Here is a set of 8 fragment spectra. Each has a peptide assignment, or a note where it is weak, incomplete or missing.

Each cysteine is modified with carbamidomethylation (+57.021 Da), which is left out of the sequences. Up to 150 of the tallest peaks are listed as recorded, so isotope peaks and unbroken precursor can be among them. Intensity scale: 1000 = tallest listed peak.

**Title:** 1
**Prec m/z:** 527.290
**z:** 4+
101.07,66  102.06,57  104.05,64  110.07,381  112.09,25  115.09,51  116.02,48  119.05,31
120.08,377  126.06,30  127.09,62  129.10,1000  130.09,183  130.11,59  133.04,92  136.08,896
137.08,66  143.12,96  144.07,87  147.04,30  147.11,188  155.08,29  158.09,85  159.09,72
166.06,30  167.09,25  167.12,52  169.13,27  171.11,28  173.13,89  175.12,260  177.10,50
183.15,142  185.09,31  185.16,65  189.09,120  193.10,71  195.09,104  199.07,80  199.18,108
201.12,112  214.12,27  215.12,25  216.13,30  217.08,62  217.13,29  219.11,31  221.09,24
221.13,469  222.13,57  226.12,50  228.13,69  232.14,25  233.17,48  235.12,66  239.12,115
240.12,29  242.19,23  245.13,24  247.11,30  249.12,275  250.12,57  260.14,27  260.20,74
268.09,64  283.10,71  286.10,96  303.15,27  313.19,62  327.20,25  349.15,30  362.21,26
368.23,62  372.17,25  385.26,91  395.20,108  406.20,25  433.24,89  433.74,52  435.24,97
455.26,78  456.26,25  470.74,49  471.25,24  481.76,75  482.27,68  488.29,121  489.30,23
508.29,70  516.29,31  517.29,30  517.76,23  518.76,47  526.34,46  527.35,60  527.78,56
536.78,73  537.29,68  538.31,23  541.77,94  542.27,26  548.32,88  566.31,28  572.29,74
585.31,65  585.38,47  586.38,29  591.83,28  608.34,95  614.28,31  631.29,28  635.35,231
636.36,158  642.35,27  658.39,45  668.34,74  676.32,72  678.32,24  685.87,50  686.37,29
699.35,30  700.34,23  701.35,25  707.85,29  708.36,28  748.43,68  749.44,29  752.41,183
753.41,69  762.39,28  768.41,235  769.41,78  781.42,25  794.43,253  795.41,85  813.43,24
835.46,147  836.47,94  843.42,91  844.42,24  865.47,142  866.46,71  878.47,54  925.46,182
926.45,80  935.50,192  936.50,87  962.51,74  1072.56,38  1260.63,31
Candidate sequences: {"TFILGPSKPSNPPPVHPYR at M+2": "85%"}
Peak annotations: 110.07 immonium H; 112.09 immonium R-NH3; 120.08 immonium F; 136.08 immonium Y; 137.08 immonium Y 13C; 158.09 y1-NH3; 175.12 y1; 221.13 a2; 222.13 a2 13C; 249.12 b2; 313.19 int PSK; 362.21 b3; 433.24 y7++; 435.24 y3; 481.76 y8++; 482.27 y8++ 13C; 572.29 y4; 685.87 y12-H2O++; 686.37 y12-H2O++ 13C; 768.41 y6; 769.41 y6 13C; 835.46 b16++; 865.47 y7; 962.51 y8; 1260.63 y11

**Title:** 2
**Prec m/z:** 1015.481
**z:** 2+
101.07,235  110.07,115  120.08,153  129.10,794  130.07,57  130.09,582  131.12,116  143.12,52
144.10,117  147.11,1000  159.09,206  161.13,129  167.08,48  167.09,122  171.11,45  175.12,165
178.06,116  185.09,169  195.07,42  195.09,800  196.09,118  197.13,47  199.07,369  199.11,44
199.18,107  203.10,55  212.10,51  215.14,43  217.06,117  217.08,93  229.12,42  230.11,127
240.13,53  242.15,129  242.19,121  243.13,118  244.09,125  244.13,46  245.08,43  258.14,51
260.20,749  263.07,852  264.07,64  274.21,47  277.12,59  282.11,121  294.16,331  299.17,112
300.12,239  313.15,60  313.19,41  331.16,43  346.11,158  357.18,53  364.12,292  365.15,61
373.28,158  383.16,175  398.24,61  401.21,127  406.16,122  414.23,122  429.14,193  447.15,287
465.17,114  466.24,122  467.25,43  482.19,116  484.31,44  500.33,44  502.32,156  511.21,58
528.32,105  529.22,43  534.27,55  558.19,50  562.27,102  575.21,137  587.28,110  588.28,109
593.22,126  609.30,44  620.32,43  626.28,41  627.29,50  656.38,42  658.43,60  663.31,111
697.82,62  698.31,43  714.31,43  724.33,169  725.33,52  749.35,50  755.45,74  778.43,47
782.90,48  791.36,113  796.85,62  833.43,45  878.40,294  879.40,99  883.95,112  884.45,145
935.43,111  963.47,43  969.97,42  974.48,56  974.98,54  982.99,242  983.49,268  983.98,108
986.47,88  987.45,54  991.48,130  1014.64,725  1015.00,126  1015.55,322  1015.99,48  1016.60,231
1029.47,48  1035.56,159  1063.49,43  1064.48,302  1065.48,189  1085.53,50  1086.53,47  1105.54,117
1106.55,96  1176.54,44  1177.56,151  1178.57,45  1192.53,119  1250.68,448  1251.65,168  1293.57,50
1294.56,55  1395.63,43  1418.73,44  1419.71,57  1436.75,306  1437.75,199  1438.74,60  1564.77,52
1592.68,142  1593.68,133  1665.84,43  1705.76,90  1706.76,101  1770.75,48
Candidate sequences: {"M[Oxidation]DTTQWSQTRFEEIIK at M+1": "95%"}
Peak annotations: 101.07 immonium Q; 120.08 immonium F; 129.10 y1-H2O; 130.09 y1-NH3; 147.11 y1; 159.09 immonium W; 199.07 b2-CH4SO; 242.19 y2-H2O; 260.20 y2; 263.07 b2; 264.07 b2 13C; 300.12 b3-CH4SO; 313.15 int TTQ-H2O; 331.16 int TTQ; 346.11 b3-H2O; 364.12 b3; 373.28 y3; 406.16 int FEE; 447.15 b4-H2O; 465.17 b4; 484.31 y4-H2O; 502.32 y4; 529.22 b5-CH4SO; 534.27 int TRFE; 562.27 int RFEE; 575.21 b5-H2O; 593.22 b5; 626.28 b10++; 778.43 y6; 782.90 y12++; 833.43 y13++; 883.95 y14++; 884.45 y14++ 13C; 982.99 prec-CH4SO++; 983.49 prec-CH4SO++ 13C; 983.98 prec-CH4SO++ 13C2; 1250.68 y10; 1418.73 y11-H2O; 1419.71 y11-NH3; 1436.75 y11; 1437.75 y11 13C; 1665.84 y13

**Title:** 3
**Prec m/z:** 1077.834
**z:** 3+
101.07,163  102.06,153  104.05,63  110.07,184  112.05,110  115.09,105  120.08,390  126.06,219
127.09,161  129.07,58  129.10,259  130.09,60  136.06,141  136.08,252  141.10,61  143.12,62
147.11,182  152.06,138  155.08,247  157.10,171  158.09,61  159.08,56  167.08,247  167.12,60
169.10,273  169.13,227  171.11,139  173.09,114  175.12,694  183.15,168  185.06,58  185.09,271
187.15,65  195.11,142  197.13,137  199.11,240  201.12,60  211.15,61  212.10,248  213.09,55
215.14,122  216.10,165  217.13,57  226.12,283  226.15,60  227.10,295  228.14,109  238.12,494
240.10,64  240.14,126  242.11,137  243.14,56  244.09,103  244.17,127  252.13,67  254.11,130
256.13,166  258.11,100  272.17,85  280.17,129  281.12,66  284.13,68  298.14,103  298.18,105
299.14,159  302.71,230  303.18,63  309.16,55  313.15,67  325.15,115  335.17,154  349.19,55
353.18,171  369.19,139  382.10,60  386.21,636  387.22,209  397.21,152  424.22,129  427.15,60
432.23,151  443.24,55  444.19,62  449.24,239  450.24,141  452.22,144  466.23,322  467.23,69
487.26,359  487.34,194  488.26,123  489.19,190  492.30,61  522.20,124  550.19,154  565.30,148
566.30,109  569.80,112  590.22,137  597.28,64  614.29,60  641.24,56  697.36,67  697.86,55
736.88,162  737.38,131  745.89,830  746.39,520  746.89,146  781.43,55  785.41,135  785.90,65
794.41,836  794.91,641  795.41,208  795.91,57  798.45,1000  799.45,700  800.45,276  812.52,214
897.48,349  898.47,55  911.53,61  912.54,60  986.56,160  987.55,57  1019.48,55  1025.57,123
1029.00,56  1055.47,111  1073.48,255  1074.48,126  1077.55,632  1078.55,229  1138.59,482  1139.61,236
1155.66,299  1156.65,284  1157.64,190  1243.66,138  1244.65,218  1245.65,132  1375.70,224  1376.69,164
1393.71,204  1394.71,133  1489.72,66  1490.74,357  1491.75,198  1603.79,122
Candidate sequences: {"GPGSYGIGASSPFGGPVNEDS[Phospho]TESSPLDAIRK at M+2": "15%", "GPGSYGIGASSPFGGPVNEDST[Phospho]ESSPLDAIRK at M+2": "10%", "GPGSYGIGASS[Phospho]PFGGPVNEDSTESSPLDAIRK at M+2": "5%"}
Peak annotations for the leading candidate: 102.06 immonium E; 120.08 immonium F; 127.09 a2; 129.10 y1-H2O; 130.09 y1-NH3; 136.08 immonium Y; 147.11 y1; 155.08 b2; 212.10 b3; 244.17 y4++; 281.12 b4-H2O; 299.14 b4; 444.19 b5-H2O; 487.34 y4; 614.29 b7-H2O; 812.52 y7; 986.56 y9

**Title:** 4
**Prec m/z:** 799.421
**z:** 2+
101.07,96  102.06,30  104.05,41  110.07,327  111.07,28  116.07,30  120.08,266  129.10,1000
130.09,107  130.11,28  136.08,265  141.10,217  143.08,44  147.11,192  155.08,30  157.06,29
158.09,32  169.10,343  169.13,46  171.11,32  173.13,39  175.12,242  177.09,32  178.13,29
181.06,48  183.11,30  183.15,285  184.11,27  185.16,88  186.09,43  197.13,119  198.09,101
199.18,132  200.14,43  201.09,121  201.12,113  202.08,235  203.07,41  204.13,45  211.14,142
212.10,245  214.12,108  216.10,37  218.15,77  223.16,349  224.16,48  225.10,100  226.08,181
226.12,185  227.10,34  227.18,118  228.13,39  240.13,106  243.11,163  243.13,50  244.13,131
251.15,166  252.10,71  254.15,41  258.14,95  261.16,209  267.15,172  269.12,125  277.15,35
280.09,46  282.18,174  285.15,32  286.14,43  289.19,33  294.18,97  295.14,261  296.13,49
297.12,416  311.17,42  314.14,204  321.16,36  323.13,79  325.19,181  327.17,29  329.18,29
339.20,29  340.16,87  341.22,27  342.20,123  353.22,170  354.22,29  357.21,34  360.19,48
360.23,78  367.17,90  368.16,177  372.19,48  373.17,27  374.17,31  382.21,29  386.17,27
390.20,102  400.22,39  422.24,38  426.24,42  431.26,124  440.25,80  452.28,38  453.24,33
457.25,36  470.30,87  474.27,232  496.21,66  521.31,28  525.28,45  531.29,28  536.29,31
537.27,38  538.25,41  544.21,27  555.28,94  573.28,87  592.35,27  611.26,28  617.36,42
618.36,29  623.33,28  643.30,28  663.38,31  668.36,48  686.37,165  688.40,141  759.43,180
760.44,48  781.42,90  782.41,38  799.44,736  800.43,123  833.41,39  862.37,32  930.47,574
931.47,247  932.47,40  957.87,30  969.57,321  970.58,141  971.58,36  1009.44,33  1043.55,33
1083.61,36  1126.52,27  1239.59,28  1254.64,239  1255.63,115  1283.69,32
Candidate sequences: {"QNAAENPIAASVAAAAK at M+1": "98%"}
Peak annotations: 101.07 a1; 102.06 immonium E; 129.10 y1-H2O; 130.09 y1-NH3; 130.11 y1-H2O 13C; 147.11 y1; 200.14 y2-H2O; 201.12 y2-NH3; 214.12 int AAA; 218.15 y2; 225.10 b2-H2O; 226.08 b2-NH3; 240.13 int ASV-H2O; 243.11 b2; 258.14 int ASV; 282.18 int PIA; 285.15 int AAAA; 289.19 y3; 296.13 b3-H2O; 297.12 b3-NH3; 314.14 b3; 325.19 int NPI; 329.18 int AASV; 353.22 int PIAA; 354.22 int PIAA 13C; 360.23 y4; 367.17 b4-H2O; 368.16 b4-NH3; 386.17 int NAAE; 431.26 y5; 440.25 int PIAAS; 617.36 y7; 618.36 y7 13C; 688.40 y8; 759.43 y9; 760.44 y9 13C; 969.57 y11; 970.58 y11 13C; 971.58 y11 13C2; 1083.61 y12; 1283.69 y14

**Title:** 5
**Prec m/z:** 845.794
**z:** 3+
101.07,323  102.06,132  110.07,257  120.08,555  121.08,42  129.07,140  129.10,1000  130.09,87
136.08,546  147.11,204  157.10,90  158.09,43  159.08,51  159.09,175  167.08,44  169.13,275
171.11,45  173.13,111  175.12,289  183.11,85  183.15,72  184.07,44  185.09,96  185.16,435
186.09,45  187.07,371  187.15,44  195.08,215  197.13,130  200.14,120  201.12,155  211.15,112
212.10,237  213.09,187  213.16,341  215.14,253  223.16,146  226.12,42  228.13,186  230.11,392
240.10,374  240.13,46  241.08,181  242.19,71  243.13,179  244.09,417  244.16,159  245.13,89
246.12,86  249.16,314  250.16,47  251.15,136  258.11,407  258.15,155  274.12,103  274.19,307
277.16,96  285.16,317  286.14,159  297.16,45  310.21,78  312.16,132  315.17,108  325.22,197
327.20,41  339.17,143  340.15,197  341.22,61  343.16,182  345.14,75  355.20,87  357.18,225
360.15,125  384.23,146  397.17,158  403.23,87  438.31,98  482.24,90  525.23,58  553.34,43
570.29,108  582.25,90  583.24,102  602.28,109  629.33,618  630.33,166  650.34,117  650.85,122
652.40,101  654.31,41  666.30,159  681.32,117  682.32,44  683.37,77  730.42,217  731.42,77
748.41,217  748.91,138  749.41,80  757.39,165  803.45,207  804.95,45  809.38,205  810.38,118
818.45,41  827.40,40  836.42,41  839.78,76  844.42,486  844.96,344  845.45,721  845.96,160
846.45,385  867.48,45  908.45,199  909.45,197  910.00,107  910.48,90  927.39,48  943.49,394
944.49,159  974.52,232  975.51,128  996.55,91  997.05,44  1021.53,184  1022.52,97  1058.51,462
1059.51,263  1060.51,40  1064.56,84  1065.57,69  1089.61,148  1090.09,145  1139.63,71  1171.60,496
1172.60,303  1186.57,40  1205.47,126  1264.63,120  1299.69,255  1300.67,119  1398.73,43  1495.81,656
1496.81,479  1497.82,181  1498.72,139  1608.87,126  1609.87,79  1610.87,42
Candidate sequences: {"QEVGEGVQVLPVKLDVSQPEEVR at M+1": "99%"}
Peak annotations: 101.07 a1; 102.06 immonium E; 129.10 int VG-CO; 157.10 int VG; 158.09 y1-NH3; 159.08 int GE-CO; 169.13 int PV-CO; 175.12 y1; 183.15 int LP-CO; 185.16 int VL-CO; 187.07 int GE; 197.13 int PV; 200.14 int VQ-CO; 211.15 int LP; 213.16 int VL; 226.12 int QP; 228.13 int VQ; 230.11 a2; 240.10 b2-H2O; 241.08 b2-NH3; 242.19 int KL; 244.09 int GEG; 258.11 b2; 274.19 y2; 285.16 int GVQ; 286.14 int EVG; 310.21 int VLP; 315.17 y5++; 325.22 int PVK; 327.20 int VQV; 339.17 b3-H2O; 340.15 b3-NH3; 341.22 int QVL; 343.16 int VGEG; 357.18 b3; 384.23 int GVQV; 397.17 b4-NH3; 403.23 y3; 438.31 int LPVK; 525.23 b5-H2O; 553.34 int PVKLD; 582.25 b6-H2O; 583.24 b6-NH3; 629.33 y5; 630.33 y5 13C; 650.34 y11++; 650.85 y11++ 13C; 652.40 int PVKLDV; 681.32 b7-H2O; 682.32 b7-H2O 13C; 730.42 b14-NH3++; 748.41 y13++; 748.91 y13++ 13C; 749.41 y13++ 13C2; 757.39 y6; 804.95 y14++; 809.38 b8-H2O; 839.78 prec-NH3+++; 908.45 b9-H2O; 909.45 b9-H2O 13C; 910.00 y16-NH3++; 943.49 y8; 944.49 y8 13C; 1021.53 b10-H2O; 1022.52 b10-NH3; 1058.51 y9; 1059.51 y9 13C; 1060.51 y9 13C2; 1171.60 y10; 1172.60 y10 13C; 1299.69 y11; 1495.81 y13; 1496.81 y13 13C; 1497.82 y13 13C2

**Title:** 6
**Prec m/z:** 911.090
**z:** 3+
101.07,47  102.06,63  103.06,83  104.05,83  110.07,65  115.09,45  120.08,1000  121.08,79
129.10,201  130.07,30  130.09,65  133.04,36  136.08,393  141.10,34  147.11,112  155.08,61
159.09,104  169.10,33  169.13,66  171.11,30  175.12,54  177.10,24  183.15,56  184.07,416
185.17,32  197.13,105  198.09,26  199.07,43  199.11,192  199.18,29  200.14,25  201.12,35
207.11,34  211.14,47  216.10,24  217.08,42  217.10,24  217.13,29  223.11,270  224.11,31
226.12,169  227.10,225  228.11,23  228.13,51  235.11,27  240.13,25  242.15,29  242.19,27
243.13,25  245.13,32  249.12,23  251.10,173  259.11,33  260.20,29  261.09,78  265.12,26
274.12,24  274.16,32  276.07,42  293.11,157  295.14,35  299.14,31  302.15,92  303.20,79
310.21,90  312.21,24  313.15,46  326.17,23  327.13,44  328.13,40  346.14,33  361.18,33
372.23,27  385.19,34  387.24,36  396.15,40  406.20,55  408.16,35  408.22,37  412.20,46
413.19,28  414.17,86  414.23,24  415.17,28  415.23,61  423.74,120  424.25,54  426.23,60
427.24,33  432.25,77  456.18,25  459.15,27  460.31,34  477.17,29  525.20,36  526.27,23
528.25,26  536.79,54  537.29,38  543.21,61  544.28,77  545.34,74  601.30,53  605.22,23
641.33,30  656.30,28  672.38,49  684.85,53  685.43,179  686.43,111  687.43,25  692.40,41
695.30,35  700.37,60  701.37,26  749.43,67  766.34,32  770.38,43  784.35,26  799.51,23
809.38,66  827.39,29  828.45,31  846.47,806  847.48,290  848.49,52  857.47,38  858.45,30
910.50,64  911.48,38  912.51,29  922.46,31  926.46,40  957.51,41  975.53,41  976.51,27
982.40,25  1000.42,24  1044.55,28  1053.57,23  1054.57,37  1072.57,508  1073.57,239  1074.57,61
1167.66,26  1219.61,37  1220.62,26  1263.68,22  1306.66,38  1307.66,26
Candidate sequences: {"SYYELGASEM[Oxidation]EFSFPEPGFLEGVK at M+2": "99%"}
Peak annotations: 102.06 immonium E; 104.05 immonium M; 120.08 immonium F; 121.08 immonium F 13C; 129.10 y1-H2O; 130.09 y1-NH3; 136.08 immonium Y; 147.11 y1; 155.08 int PG; 171.11 int LG; 198.09 int GAS-H2O; 199.07 int SE-H2O; 199.11 int PE-CO; 207.11 int FS-CO; 216.10 int GAS; 217.08 int SE; 217.10 int FS-H2O; 217.13 int FP-CO; 223.11 a2; 224.11 a2 13C; 227.10 int PE; 228.11 int PE 13C; 235.11 int FS; 242.15 int LGA; 243.13 int EL; 245.13 int FP; 251.10 b2; 265.12 int YE-CO; 293.11 int YE; 299.14 int YY-CO; 302.15 int PGF; 303.20 y3; 327.13 int YY; 396.15 b3-H2O; 406.20 int YEL; 414.17 b3; 414.23 y4-H2O; 415.17 b3 13C; 415.23 y8-NH3++; 423.74 y8++; 424.25 y8++ 13C; 432.25 y4; 456.18 int YYE; 525.20 b4-H2O; 528.25 int PEPGF; 536.79 y10++; 537.29 y10++ 13C; 543.21 b4; 544.28 int PGFLE; 545.34 y5; 601.30 int PGFLEG; 641.33 int PEPGFL; 656.30 b5; 692.40 y6; 695.30 b6-H2O; 749.43 y7; 766.34 b7-H2O; 784.35 b7; 828.45 y8-H2O; 846.47 y8; 847.48 y8 13C; 848.49 y8 13C2; 957.51 y9-H2O; 975.53 y9; 982.40 b9-H2O; 1000.42 b9; 1054.57 y10-H2O; 1072.57 y10; 1073.57 y10 13C; 1074.57 y10 13C2; 1219.61 y11; 1220.62 y11 13C; 1306.66 y12; 1307.66 y12 13C

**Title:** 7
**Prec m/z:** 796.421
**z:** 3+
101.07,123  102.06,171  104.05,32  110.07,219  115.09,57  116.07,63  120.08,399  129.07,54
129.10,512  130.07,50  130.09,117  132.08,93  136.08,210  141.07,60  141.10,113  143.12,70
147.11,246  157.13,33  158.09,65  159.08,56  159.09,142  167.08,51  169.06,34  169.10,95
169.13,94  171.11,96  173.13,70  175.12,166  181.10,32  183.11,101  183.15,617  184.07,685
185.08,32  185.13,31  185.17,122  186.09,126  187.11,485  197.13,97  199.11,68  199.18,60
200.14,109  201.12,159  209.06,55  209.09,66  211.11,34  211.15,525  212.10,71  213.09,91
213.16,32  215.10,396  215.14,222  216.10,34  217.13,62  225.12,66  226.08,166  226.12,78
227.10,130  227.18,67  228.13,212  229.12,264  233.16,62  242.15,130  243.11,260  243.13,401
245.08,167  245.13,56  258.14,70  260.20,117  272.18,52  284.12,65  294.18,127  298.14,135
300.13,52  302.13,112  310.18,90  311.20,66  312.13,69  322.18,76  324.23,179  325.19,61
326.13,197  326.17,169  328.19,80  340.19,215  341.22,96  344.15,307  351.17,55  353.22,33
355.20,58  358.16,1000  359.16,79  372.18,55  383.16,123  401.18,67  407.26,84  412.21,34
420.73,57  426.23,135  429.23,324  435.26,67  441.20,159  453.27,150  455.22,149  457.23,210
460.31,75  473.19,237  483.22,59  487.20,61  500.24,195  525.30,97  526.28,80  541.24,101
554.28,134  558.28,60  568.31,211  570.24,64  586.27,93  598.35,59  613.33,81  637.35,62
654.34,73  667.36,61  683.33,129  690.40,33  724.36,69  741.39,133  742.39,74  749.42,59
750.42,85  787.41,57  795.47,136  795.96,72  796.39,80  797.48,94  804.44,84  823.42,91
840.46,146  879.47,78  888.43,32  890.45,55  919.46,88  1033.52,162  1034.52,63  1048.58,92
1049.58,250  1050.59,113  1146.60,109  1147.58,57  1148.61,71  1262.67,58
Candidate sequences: {"NQSAVLQVVSDVLNDNTETVLK at M+1": "90%"}
Peak annotations: 101.07 immonium Q; 102.06 immonium E; 129.10 y1-H2O; 130.09 y1-NH3; 147.11 y1; 226.08 b2-NH3; 243.11 b2; 260.20 y2; 312.13 b3-H2O; 383.16 b4-H2O; 401.18 b4; 460.31 y4; 483.22 b5-NH3; 500.24 b5; 613.33 b6; 690.40 y6; 724.36 y13++; 741.39 b7; 787.41 y7-NH3; 804.44 y7; 823.42 y15++; 840.46 b8; 919.46 y8; 1033.52 y9; 1034.52 y9 13C; 1146.60 y10

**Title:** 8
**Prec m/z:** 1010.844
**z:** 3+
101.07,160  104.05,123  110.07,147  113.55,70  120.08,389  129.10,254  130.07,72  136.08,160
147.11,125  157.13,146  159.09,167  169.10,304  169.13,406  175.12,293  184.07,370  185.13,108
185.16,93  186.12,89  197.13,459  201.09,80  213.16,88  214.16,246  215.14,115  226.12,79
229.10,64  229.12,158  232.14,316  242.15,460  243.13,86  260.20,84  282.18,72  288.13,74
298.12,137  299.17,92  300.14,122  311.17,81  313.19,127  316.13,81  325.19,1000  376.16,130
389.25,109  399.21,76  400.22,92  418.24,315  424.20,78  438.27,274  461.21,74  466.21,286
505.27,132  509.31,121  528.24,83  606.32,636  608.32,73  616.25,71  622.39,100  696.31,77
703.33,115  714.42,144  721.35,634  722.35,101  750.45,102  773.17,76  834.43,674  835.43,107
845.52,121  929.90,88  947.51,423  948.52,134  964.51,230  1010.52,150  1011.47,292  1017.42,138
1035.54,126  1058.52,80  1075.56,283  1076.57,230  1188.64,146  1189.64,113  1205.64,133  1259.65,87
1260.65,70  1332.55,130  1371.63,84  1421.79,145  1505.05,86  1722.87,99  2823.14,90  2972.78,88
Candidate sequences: {"EWPAMVETDCIPVQLALQLLDTSSVGR at M+2": "85%"}
Peak annotations: 101.07 immonium Q; 104.05 immonium M; 159.09 immonium W; 175.12 y1; 232.14 y2; 288.13 a2; 298.12 b2-H2O; 300.14 int PAM; 313.19 int QLA; 316.13 b2; 325.19 int PVQ; 400.22 y4-H2O; 418.24 y4; 438.27 int IPVQ; 461.21 int MVET; 466.21 b4-H2O; 505.27 y5; 509.31 int PVQLA; 606.32 y6; 622.39 int PVQLAL; 696.31 b6-H2O; 703.33 y7-H2O; 721.35 y7; 722.35 y7 13C; 834.43 y8; 835.43 y8 13C; 947.51 y9; 948.52 y9 13C; 1075.56 y10; 1076.57 y10 13C; 1188.64 y11; 1189.64 y11 13C; 1332.55 b11

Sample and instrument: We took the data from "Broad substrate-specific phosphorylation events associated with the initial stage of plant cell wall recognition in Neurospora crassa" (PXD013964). Species: Neurospora crassa. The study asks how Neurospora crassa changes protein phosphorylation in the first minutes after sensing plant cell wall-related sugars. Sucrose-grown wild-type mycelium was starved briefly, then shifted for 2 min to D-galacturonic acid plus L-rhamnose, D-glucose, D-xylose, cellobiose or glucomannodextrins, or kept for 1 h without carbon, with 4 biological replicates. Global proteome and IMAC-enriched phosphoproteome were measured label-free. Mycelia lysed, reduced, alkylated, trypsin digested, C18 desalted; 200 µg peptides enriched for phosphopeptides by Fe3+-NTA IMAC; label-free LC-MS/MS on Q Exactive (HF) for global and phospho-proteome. Digested with trypsin.